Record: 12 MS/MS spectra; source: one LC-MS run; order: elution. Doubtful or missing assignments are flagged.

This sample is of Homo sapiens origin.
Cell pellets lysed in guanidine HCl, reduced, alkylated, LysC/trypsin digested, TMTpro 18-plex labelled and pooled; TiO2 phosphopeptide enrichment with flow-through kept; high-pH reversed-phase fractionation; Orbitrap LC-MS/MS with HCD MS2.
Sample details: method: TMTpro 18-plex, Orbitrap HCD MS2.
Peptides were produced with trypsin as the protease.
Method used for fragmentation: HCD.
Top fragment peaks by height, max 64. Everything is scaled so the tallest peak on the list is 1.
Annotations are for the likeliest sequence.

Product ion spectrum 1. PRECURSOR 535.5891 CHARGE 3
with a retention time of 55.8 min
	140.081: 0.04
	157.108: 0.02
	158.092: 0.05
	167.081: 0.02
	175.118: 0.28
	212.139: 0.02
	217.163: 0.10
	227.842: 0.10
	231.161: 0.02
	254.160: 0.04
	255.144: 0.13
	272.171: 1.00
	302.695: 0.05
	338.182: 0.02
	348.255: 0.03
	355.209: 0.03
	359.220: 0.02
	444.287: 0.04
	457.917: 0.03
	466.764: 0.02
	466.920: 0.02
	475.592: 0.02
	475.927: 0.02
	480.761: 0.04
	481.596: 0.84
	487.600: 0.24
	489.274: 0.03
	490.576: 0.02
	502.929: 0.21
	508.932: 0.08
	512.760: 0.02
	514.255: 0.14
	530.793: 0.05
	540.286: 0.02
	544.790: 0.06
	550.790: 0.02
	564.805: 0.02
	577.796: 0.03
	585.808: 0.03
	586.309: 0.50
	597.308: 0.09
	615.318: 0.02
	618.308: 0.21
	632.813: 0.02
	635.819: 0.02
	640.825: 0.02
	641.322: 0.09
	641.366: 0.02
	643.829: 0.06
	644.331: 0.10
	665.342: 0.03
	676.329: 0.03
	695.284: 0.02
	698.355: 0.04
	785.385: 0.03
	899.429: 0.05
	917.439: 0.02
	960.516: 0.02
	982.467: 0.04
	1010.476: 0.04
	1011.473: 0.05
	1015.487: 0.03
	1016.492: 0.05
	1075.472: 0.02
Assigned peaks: [(157.11, "y1-H2O"), (158.09, "y1-NH3"), (175.12, "y1"), (231.16, "b1 2+"), (254.16, "y2-H2O"), (255.14, "y2-NH3"), (272.17, "y2"), (355.21, "y3-H3PO4"), (502.93, "parent-H3PO4 3+"), (512.76, "b7 2+"), (514.26, "parent-CH4SO 3+"), (540.29, "y5-H3PO4"), (597.31, "y6-H3PO4"), (618.31, "b9-H3PO4 2+"), (695.28, "y6"), (698.36, "y7-H3PO4"), (785.39, "y8-H3PO4"), (899.43, "y9-H3PO4"), (960.52, "b7-CH4SO")]
Assignment: [+304.2071]-RM[+15.9949]NSTGGQT[+79.9663]PR (0.99)
Mods: a TMTpro tag on the N-terminus, oxidation on M2 and phosphorylation on T9 | Molecular formula: C54[13C]7H107N20[15N]2O24PS | From protein: Protein IWS1 homolog (IWS1, Q96ST2) | Precursor neutral mass: 1603.745 Da

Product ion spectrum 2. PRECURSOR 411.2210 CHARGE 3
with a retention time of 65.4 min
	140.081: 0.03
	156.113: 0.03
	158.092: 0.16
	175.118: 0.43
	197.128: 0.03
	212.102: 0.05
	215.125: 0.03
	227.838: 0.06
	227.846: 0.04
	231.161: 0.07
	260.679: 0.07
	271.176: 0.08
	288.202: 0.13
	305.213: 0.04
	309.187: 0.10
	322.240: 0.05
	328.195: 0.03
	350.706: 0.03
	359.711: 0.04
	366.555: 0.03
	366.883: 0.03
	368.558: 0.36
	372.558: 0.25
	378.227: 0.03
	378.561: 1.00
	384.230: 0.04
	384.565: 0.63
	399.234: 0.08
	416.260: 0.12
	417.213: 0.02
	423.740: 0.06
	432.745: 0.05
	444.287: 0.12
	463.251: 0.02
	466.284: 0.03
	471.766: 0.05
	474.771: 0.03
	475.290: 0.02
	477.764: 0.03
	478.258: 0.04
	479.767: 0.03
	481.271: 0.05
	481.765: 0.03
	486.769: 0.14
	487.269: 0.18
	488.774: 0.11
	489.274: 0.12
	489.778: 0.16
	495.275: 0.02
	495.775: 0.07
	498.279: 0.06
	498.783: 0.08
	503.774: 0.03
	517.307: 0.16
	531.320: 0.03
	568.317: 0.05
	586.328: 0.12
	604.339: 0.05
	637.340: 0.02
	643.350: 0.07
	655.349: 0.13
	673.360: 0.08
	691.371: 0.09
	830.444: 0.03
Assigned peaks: [(158.09, "y1-NH3"), (175.12, "y1"), (231.16, "b1 2+"), (271.18, "y2-NH3"), (288.20, "y2"), (305.21, "cleaved tag"), (309.19, "b3-H3PO4 2+"), (359.71, "b4-H3PO4 2+"), (378.56, "parent-H3PO4 3+"), (399.23, "y3-NH3"), (416.26, "y3"), (423.74, "b5-H3PO4 2+"), (517.31, "y4"), (531.32, "b2-NH3"), (586.33, "y5-H3PO4"), (673.36, "y6-H3PO4")]
Assignment: [+304.2071]-RSS[+79.9663]TQLR (0.55); alternatively [+304.2071]-RS[+79.9663]STQLR (0.45)
The site of the modification is ambiguous.
From protein: Tumor necrosis factor receptor superfamily member 8 (TNFRSF8, P28908) | Precursor neutral mass: 1230.641 Da

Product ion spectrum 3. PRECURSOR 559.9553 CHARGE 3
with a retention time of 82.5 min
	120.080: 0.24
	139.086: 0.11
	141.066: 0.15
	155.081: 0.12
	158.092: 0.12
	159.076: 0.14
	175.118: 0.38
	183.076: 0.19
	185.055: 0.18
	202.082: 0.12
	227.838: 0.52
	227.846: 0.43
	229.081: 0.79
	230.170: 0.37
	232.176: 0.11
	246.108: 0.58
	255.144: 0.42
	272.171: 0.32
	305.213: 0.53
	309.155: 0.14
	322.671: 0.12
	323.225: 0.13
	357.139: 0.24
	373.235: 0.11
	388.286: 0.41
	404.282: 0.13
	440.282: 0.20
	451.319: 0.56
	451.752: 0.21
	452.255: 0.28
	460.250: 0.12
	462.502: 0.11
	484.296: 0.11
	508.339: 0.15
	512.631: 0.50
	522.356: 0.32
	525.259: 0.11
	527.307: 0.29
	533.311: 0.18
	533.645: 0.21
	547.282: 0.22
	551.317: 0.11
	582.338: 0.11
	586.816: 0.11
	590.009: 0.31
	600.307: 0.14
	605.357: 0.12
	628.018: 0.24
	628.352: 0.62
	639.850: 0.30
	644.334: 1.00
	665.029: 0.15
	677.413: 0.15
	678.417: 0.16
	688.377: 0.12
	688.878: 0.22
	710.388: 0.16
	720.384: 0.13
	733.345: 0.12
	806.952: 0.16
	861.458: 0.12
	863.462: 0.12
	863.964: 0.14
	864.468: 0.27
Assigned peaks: no assignments
Assignment: no peptide assigned
Precursor neutral mass: 1676.844 Da

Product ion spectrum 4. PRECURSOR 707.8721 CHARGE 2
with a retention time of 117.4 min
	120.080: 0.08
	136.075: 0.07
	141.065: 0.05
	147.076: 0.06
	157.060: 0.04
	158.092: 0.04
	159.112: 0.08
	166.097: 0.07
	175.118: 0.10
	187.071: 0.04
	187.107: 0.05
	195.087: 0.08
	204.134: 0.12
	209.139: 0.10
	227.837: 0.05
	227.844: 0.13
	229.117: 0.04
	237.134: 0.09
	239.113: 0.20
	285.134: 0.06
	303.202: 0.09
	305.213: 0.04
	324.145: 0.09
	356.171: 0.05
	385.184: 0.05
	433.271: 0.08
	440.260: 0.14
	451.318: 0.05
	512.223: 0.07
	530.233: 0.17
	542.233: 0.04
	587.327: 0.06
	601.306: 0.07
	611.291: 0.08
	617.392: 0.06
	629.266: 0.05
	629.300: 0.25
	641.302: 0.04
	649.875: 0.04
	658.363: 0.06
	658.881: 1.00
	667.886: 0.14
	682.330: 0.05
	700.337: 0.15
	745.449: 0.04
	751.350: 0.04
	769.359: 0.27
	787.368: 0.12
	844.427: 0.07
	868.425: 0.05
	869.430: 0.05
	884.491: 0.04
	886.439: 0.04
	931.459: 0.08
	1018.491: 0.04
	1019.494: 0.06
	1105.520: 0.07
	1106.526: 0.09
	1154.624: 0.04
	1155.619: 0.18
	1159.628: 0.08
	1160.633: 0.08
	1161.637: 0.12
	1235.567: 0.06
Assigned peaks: [(158.09, "y1-NH3"), (175.12, "y1"), (305.21, "cleaved tag"), (433.27, "b1"), (512.22, "y4"), (617.39, "b3"), (658.88, "parent-H3PO4 2+"), (745.45, "b4"), (884.49, "y9-H3PO4")]
Assignment: [+304.2071]-QLAQTGS[+79.9663]LGR (0.40); alternatively [+304.2071]-QLAQT[+79.9663]GSLGR (0.20)
The site of the modification is ambiguous.
Precursor neutral mass: 1413.730 Da

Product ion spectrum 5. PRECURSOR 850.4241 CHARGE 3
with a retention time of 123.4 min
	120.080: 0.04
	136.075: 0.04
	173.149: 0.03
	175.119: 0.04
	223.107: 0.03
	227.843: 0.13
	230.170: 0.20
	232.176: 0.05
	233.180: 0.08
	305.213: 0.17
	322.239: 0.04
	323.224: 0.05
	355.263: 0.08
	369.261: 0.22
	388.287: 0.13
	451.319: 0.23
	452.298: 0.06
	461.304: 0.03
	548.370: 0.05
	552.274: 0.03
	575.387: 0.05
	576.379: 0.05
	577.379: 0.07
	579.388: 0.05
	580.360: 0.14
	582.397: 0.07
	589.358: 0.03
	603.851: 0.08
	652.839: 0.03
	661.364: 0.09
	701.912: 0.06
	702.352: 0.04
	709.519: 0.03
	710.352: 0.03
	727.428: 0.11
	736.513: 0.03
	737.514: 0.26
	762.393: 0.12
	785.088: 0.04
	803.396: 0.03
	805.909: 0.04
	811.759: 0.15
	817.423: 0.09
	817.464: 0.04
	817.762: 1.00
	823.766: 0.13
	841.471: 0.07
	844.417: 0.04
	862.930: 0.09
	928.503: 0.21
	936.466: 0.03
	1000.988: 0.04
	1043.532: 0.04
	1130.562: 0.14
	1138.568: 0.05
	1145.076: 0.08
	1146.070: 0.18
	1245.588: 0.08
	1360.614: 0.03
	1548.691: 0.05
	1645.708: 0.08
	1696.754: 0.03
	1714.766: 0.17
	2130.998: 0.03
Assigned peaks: [(120.08, "immonium F"), (305.21, "cleaved tag"), (369.26, "b1 2+"), (451.32, "y1"), (452.30, "b3-H3PO4 2+"), (580.36, "y2"), (603.85, "b6-H3PO4 2+"), (652.84, "b6 2+"), (661.36, "b7-H3PO4 2+"), (709.52, "a1"), (710.35, "b7 2+"), (727.43, "y3"), (737.51, "b1"), (762.39, "b9-H3PO4 2+"), (805.91, "b10-H3PO4 2+"), (817.76, "parent-H3PO4 3+"), (841.47, "y4"), (844.42, "parent-H2O 3+"), (862.93, "b11-H3PO4 2+"), (928.50, "y5"), (936.47, "b12-H3PO4 2+"), (1000.99, "b13-H3PO4 2+"), (1043.53, "y6"), (1130.56, "y7"), (1245.59, "y8"), (1360.61, "y9"), (1548.69, "y11"), (1714.77, "y13-H3PO4")]
Assignment: [+304.2071]-K[+304.2071]PS[+79.9663]TSDDSDSNFEK[+304.2071] (0.90); alternatively [+304.2071]-K[+304.2071]PSTS[+79.9663]DDSDSNFEK[+304.2071] (0.05)
The site of the modification is ambiguous.
Mods: a TMTpro tag on the N-terminus, a TMTpro tag on K1, phosphorylation on S3 and a TMTpro tag on K14 | Molecular formula: C87[13C]21H173N20[15N]6O41P | From protein: DNA topoisomerase 2-alpha (TOP2A, P11388) | Precursor neutral mass: 2548.250 Da

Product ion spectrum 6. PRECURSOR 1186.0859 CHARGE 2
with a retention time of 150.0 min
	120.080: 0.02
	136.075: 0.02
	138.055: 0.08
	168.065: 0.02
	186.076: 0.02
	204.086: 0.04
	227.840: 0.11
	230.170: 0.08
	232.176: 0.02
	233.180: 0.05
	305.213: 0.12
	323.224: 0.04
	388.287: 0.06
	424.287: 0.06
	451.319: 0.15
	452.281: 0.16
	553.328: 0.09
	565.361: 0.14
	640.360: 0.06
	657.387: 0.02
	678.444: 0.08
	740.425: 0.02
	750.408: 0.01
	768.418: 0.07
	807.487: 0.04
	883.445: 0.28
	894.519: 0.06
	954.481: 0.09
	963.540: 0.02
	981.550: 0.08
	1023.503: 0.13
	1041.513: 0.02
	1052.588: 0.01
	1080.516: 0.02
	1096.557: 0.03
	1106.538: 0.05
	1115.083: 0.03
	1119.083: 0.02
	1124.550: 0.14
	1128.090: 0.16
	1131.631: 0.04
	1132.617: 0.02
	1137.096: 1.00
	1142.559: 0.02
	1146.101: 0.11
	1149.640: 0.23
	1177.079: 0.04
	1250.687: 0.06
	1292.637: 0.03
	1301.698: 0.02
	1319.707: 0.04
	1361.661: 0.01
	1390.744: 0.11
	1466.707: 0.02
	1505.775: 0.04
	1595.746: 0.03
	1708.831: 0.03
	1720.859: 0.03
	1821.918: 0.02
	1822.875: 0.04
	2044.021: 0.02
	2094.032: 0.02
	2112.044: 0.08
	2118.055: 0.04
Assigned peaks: [(120.08, "immonium F"), (305.21, "cleaved tag"), (424.29, "a1"), (451.32, "y1"), (452.28, "b1"), (553.33, "b2"), (565.36, "y2"), (640.36, "b3"), (678.44, "y3"), (740.43, "a4"), (750.41, "b4-H2O"), (768.42, "b4"), (807.49, "y4"), (883.45, "b5"), (894.52, "y5"), (954.48, "b6"), (963.54, "y6-H2O"), (981.55, "y6"), (1023.50, "b7-H3PO4"), (1052.59, "y7"), (1124.55, "b8-H3PO4"), (1131.63, "y8-H2O"), (1132.62, "y8-NH3"), (1137.10, "parent-H3PO4 2+"), (1149.64, "y8"), (1177.08, "parent-H2O 2+"), (1250.69, "y9"), (1292.64, "b10-H3PO4"), (1319.71, "y10-H3PO4"), (1390.74, "y11-H3PO4"), (1466.71, "b12-H3PO4"), (1505.78, "y12-H3PO4"), (1595.75, "b13-H3PO4"), (1708.83, "b14-H3PO4"), (1720.86, "y14-H3PO4"), (1821.92, "y15-H3PO4"), (1822.88, "b15-H3PO4")]
Assignment: [+304.2071]-FTSQDAS[+79.9663]TPASSELNK[+304.2071] (0.60); alternatively [+304.2071]-FTSQDAST[+79.9663]PASSELNK[+304.2071] (0.40)
The site of the modification is ambiguous.
From protein: Claspin (CLSPN, Q9HAW4) | Precursor neutral mass: 2370.157 Da

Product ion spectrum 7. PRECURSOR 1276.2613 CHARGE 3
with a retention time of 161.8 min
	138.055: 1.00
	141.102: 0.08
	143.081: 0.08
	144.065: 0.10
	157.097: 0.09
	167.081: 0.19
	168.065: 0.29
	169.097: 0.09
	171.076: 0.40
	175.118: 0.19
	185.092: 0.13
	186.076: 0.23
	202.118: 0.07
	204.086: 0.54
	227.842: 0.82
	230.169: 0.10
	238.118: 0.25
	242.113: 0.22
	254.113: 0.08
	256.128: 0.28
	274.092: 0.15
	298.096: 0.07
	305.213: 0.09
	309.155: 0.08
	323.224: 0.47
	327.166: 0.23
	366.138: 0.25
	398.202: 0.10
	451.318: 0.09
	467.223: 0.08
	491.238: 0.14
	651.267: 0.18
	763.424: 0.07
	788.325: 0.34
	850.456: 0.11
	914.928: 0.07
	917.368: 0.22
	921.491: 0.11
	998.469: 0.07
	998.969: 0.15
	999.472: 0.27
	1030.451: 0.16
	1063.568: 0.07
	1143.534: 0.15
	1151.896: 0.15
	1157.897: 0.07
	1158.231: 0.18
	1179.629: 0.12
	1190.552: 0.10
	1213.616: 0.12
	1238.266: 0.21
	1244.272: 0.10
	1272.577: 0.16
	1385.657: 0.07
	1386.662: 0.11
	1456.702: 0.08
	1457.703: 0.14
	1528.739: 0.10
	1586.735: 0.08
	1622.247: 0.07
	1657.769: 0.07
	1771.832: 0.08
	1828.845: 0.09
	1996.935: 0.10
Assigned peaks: [(175.12, "y1"), (305.21, "cleaved tag"), (491.24, "y4"), (651.27, "y5"), (788.33, "y6"), (917.37, "y7"), (998.47, "y19 2+"), (998.97, "y19 2+ iso1"), (999.47, "y19 2+ iso2"), (1030.45, "y8"), (1143.53, "y9"), (1272.58, "y10"), (1385.66, "y11"), (1386.66, "y11 iso1"), (1456.70, "y12"), (1586.74, "b15"), (1657.77, "b16")]
Assignment: [+304.2071]-STAPS[+79.9663]AAASASASAAASSPAGGGAEALELLEHC[+57.0215]GVC[+57.0215]R (0.55); alternatively [+304.2071]-S[+79.9663]TAPSAAASASASAAASSPAGGGAEALELLEHC[+57.0215]GVC[+57.0215]R (0.20); alternatively [+304.2071]-ST[+79.9663]APSAAASASASAAASSPAGGGAEALELLEHC[+57.0215]GVC[+57.0215]R (0.05); alternatively [+304.2071]-STAPSAAAS[+79.9663]ASASAAASSPAGGGAEALELLEHC[+57.0215]GVC[+57.0215]R (0.05)
The site of the modification is ambiguous.
From protein: Transcription intermediary factor 1-beta (TRIM28, Q13263) | Precursor neutral mass: 3825.762 Da

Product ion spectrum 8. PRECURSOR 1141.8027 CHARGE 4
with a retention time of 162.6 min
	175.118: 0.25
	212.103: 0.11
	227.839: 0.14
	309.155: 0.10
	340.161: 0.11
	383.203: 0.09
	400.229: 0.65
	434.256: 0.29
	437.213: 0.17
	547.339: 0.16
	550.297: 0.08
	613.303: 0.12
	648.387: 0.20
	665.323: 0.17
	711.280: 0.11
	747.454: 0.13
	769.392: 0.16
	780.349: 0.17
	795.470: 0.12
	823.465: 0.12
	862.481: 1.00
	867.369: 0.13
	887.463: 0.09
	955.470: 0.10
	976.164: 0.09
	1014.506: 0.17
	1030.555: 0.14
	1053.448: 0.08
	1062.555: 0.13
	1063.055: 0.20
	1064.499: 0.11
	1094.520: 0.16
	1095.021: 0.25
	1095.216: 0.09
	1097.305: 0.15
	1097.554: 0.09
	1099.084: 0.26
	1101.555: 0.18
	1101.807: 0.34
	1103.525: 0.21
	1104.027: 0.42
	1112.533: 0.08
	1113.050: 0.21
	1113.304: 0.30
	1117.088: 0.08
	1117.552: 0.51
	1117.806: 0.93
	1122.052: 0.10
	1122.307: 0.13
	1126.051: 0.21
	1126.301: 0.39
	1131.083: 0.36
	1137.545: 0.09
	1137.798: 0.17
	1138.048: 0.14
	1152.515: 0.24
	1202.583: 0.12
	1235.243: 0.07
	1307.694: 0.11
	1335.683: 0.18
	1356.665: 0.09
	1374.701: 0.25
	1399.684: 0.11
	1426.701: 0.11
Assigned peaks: [(175.12, "y1"), (309.16, "internal-PPN"), (340.16, "internal-PNQ"), (383.20, "y3-NH3"), (400.23, "y3"), (434.26, "b1"), (437.21, "internal-PPNQ"), (547.34, "b2"), (550.30, "internal-PPNQI"), (613.30, "y6-H3PO4"), (648.39, "b3"), (665.32, "internal-PPNQID"), (711.28, "y6"), (747.45, "b4"), (769.39, "y8-H3PO4"), (862.48, "b5"), (867.37, "y8"), (955.47, "y9-H3PO4"), (1053.45, "y9"), (1062.56, "b17 2+"), (1063.06, "b17 2+ iso1"), (1103.53, "y20-H3PO4 2+"), (1104.03, "y20-H3PO4 2+ iso1"), (1131.08, "b18 2+"), (1137.55, "parent-NH3 4+"), (1137.80, "parent-NH3 4+ iso1"), (1138.05, "parent-NH3 4+ iso2"), (1152.52, "y20 2+"), (1374.70, "b11"), (1426.70, "y13-H3PO4")]
Assignment: [+304.2071]-ELTVDPTAAGDVRPIM[+15.9949]HHPPNQIDDLETQWGVGSS[+79.9663]PQR (0.80); alternatively [+304.2071]-ELTVDPTAAGDVRPIM[+15.9949]HHPPNQIDDLETQWGVGS[+79.9663]SPQR (0.05)
The site of the modification is ambiguous.
From protein: Kinesin-like protein KIF2A (KIF2A, O00139) | Precursor neutral mass: 4563.182 Da

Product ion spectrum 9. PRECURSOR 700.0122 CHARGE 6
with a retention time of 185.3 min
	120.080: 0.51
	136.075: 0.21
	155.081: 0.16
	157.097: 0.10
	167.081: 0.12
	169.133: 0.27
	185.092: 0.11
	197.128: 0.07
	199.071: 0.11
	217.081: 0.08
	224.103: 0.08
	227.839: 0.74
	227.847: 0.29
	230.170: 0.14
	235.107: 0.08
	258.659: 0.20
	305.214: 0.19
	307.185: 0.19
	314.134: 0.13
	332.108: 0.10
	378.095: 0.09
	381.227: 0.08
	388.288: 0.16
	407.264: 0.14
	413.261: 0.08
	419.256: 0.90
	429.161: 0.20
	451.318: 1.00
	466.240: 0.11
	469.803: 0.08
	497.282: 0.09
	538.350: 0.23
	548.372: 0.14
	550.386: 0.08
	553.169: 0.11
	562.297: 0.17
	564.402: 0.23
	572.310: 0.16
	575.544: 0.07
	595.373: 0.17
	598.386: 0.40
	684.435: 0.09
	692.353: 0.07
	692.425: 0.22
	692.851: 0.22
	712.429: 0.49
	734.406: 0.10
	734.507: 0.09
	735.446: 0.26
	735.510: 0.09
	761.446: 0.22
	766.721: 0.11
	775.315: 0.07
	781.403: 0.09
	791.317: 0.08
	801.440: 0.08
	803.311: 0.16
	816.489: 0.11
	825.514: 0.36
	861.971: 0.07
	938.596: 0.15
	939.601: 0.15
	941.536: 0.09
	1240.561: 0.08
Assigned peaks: [(120.08, "immonium F"), (305.21, "cleaved tag"), (314.13, "internal-PSE"), (332.11, "internal-DSE"), (381.23, "y5-H3PO4 2+"), (407.26, "internal-PPVL"), (419.26, "b1"), (429.16, "internal-PSED"), (451.32, "y1"), (466.24, "internal-LSHQ"), (538.35, "y2"), (595.37, "y3"), (684.44, "a4"), (692.43, "y4"), (712.43, "b4"), (761.45, "y5-H3PO4"), (825.51, "b5"), (938.60, "b6"), (939.60, "b6 iso1")]
Assignment: [+304.2071]-NPPVLIM[+15.9949]NDSEGPVPSEDFSGAVLSHQPTS[+79.9663]PGSK[+304.2071] (0.85)
Mods: a TMTpro tag on the N-terminus, oxidation on M7, phosphorylation on S30 and a TMTpro tag on K34 | Molecular formula: C167[13C]14H287N42[15N]4O63PS | From protein: Sal-like protein 4 (SALL4, Q9UJQ4) | Precursor neutral mass: 4194.030 Da

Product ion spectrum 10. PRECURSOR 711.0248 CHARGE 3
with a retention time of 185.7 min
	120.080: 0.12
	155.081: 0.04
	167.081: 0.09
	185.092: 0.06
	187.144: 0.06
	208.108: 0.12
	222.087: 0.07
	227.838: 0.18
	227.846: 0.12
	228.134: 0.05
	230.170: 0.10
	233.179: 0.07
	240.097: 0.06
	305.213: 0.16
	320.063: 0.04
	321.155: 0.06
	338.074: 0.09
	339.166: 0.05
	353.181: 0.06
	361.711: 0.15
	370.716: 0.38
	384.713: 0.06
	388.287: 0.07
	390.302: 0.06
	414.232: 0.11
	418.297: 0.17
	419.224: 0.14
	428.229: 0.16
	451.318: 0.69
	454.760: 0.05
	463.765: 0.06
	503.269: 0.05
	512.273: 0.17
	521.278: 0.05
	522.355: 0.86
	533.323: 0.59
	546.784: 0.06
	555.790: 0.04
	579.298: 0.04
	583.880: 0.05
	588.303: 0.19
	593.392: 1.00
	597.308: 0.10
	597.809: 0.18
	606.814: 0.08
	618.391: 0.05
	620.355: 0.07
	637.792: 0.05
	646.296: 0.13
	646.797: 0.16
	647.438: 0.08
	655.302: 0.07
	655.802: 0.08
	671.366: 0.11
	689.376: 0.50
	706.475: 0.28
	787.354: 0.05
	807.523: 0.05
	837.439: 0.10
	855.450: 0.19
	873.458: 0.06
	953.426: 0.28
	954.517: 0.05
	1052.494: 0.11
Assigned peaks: [(167.08, "internal-PS-H2O"), (185.09, "internal-PS"), (305.21, "cleaved tag"), (390.30, "a1"), (418.30, "b1"), (451.32, "y1"), (522.36, "y2"), (533.32, "b2"), (593.39, "y3"), (620.36, "b3"), (689.38, "b4-H3PO4"), (706.48, "y4"), (787.35, "b4"), (807.52, "y5"), (873.46, "b6-H3PO4"), (953.43, "b6-H2O"), (1052.49, "b7-H2O")]
Assignment: [+304.2071]-LDSS[+79.9663]PSVS[+79.9663]STLAAK[+304.2071] (0.35); alternatively [+304.2071]-LDSS[+79.9663]PS[+79.9663]VSSTLAAK[+304.2071] (0.30); alternatively [+304.2071]-LDSS[+79.9663]PSVSS[+79.9663]TLAAK[+304.2071] (0.30)
The site of the modification is ambiguous.
From protein: Treacle protein (TCOF1, Q13428) | Precursor neutral mass: 2130.053 Da

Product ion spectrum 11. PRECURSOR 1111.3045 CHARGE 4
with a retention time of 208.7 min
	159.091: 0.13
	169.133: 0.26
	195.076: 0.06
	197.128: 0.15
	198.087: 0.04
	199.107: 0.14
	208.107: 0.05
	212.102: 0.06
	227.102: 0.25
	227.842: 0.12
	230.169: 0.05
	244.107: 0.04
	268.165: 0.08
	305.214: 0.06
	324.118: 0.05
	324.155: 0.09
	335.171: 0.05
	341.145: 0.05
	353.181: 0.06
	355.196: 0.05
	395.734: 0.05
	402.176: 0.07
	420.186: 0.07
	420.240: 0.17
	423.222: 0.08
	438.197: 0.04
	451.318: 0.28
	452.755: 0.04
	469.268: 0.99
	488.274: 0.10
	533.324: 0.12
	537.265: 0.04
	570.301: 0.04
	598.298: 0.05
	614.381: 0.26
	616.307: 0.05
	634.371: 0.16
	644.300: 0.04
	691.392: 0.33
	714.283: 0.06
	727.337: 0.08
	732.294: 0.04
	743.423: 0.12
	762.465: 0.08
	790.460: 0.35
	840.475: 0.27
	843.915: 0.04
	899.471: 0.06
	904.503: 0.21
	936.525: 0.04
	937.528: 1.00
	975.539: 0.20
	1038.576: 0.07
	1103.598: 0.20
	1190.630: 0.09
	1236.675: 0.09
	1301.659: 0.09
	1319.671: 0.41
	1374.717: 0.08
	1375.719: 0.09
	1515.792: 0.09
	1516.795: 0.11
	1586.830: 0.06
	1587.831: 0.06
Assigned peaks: [(159.09, "immonium W"), (169.13, "internal-PV-CO"), (197.13, "internal-PV"), (199.11, "internal-PT"), (212.10, "internal-NP"), (227.10, "internal-EP"), (244.11, "internal-GW"), (268.17, "internal-PVA"), (305.21, "cleaved tag"), (324.16, "internal-PEP"), (341.15, "internal-NPE"), (355.20, "internal-PVAS"), (402.18, "internal-ASGW"), (420.24, "b1"), (423.22, "internal-PEPV"), (438.20, "internal-NPEP"), (451.32, "y1"), (469.27, "y5 2+"), (533.32, "b2"), (598.30, "internal-PVASGW"), (614.38, "y2"), (634.37, "b3"), (691.39, "b4"), (743.42, "y3"), (762.47, "a5"), (790.46, "b5"), (840.48, "y4"), (843.92, "y12 2+"), (904.50, "b6"), (937.53, "y5"), (975.54, "b7"), (1038.58, "y6"), (1103.60, "b8"), (1190.63, "b9"), (1236.68, "y8"), (1301.66, "b10-H2O"), (1319.67, "b10"), (1515.79, "b12"), (1516.80, "b12 iso1"), (1586.83, "b13"), (1587.83, "b13 iso1")]
Assignment: [+304.2071]-DLTGVNAQSEPVASGWELASVNPEPVSS[+79.9663]PTTPPEYK[+304.2071] (0.75); alternatively [+304.2071]-DLTGVNAQSEPVASGWELASVNPEPVS[+79.9663]SPTTPPEYK[+304.2071] (0.20)
The site of the modification is ambiguous.
From protein: Cerebellar degeneration-related protein 2 (CDR2, Q01850) | Precursor neutral mass: 4441.189 Da

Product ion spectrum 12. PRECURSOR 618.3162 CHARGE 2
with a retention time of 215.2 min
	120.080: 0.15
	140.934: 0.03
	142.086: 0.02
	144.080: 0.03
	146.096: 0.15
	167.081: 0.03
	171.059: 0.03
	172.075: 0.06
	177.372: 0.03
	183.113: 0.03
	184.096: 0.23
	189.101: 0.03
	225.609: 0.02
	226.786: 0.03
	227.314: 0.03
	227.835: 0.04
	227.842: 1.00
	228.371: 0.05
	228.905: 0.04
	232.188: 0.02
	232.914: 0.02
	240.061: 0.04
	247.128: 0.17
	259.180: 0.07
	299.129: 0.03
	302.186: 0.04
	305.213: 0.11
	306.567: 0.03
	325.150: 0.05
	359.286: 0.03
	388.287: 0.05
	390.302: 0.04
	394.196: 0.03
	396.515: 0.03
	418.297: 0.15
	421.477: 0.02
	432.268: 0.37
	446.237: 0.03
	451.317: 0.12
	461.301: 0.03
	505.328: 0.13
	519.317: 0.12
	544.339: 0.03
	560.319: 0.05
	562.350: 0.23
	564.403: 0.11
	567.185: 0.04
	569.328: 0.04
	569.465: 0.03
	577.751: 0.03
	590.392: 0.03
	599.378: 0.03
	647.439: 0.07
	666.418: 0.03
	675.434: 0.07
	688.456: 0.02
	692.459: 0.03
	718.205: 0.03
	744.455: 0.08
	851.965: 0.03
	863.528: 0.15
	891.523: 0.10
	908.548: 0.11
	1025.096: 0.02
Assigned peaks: no assignments
Assignment: none found
Precursor neutral mass: 1234.618 Da